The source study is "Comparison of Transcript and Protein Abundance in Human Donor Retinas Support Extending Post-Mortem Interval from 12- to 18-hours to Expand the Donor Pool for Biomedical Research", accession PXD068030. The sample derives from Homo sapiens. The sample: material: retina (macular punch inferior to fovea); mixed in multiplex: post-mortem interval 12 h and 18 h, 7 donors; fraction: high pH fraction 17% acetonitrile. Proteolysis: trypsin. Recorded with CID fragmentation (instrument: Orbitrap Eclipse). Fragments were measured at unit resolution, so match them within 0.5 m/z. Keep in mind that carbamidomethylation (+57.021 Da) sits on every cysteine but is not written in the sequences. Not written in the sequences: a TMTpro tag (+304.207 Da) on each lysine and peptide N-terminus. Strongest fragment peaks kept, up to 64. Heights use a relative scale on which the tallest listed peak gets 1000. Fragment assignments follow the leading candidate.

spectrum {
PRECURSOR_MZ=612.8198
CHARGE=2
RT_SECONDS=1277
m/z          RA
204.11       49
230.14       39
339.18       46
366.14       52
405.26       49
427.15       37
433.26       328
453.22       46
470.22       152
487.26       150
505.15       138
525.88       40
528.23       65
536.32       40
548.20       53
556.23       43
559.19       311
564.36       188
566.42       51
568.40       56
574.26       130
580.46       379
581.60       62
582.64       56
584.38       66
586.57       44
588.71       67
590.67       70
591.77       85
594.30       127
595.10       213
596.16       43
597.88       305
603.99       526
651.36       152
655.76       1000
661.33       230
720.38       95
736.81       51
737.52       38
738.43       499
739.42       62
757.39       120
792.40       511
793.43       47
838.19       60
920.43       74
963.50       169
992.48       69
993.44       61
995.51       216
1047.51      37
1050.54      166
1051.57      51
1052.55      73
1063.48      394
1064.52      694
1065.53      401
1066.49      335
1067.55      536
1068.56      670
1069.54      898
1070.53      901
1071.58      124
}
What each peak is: y4 at 487.26, y5 +S at 574.26, y6 +S at 661.33, y7 +M at 792.40, b1 +Q at 433.26, b2 +M at 564.36, b3 +S at 651.36, b4 +S at 738.43, b6 +PQ at 963.50, b7 +S at 1050.54, y4-NH3 at 470.22, y5-H2O at 556.23, b4-H2O at 720.38, a1 at 405.26, a2 at 536.32, p-H2O++ at 603.99, b4 M+1 at 739.42, y7 M+1 at 793.43, b7 M+1 at 1051.57
Potential peptides:
#1 QMSSPQSR	very high, 99%
Mods: only the fixed ones; Formula: C43[13C]7H86N14[15N]2O17S; Calculated monoisotopic mass: 1223.6253 Da; Order taken from the database: P5-Q6